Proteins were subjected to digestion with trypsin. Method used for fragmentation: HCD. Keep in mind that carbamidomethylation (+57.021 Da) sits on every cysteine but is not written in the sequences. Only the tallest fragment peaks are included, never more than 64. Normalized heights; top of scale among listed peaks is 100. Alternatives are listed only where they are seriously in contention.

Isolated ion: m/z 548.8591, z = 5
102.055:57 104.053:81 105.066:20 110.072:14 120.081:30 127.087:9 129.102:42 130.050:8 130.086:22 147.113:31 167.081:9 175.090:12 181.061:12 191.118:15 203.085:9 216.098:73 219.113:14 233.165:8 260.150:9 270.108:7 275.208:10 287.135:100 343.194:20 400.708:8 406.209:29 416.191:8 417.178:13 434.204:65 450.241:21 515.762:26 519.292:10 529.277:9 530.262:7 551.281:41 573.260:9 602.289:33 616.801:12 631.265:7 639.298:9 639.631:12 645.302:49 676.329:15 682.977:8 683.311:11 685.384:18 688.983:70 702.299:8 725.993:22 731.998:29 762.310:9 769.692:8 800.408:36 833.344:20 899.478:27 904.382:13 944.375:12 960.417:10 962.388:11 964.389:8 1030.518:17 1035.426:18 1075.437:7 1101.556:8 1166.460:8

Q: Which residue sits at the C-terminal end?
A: Lysine [K].

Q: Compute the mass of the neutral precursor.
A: 2739.259 Da, the result of (m/z minus 1.00728) times 5.

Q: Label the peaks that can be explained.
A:
  147.113 y1
  275.208 y2
  685.384 y5
  343.194 y5++
  800.408 y6
  400.708 y6++
  899.478 y7
  450.241 y7++
  1030.518 y8
  515.762 y8++
  1101.556 y9
  551.281 y9++
  616.801 y10++
  602.289 y15+++
  645.302 y16+++
  688.983 y17+++
  731.998 y18+++
  769.692 y19+++
  216.098 b2
  287.135 b3
  434.204 b4
  676.329 b6
  129.102 y1-H2O
  130.086 y1-NH3
  270.108 b3-NH3
  416.191 b4-H2O
  417.178 b4-NH3
  529.277 b5-H2O
  530.262 b5-NH3
  406.209 a4
  175.090 int(AM-CO)
  191.118 int(AF-CO)
  203.085 int(AM)
  219.113 int(AF)
  102.055 immonium E
  104.053 immonium M
  110.072 immonium H
  120.081 immonium F

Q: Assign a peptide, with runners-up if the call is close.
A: SQAFIEMETREDAMAMVDHCLKK
Certainty: firm, 99%
Alternatives: none

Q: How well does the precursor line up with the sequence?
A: The computed m/z is 548.8570; the error is therefore +3.7 ppm.